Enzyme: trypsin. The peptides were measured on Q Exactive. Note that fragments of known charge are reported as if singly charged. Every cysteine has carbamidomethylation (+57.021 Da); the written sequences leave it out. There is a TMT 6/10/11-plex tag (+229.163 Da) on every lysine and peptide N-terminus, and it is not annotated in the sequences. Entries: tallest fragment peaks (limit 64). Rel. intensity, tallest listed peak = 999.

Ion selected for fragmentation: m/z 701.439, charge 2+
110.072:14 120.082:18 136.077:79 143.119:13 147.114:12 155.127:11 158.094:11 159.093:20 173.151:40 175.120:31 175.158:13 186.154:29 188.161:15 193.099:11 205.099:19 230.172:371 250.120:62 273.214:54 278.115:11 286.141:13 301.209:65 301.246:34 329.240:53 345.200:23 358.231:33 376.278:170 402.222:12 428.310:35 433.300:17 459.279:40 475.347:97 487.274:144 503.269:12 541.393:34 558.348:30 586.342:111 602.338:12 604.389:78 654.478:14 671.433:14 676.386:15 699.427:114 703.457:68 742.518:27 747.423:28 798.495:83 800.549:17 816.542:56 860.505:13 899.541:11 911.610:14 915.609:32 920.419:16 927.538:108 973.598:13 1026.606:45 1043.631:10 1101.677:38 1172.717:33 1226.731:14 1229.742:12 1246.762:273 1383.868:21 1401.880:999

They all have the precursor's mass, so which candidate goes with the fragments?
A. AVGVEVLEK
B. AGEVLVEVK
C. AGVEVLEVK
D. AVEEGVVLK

AGEVLVEVK, listed as B. In terms of matched b and y ions, the counts are 4 for A, 15 for B, 11 for C and 4 for D.

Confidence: near certain, 99%
Peak annotations: whole tag 230.17; a1 273.21; internal GEV 286.14; b1 301.21; b2 358.23; y1 376.28; a3 459.28; y2 475.35; b3 487.27; a4 558.35; b4 586.34; y3 604.39; a5 671.43; b5 699.43; y4 703.46; b6 798.50; y5 816.54; a7 899.54; y6 915.61; b7 927.54; b8 1026.61; y8 1101.68; prec 1401.88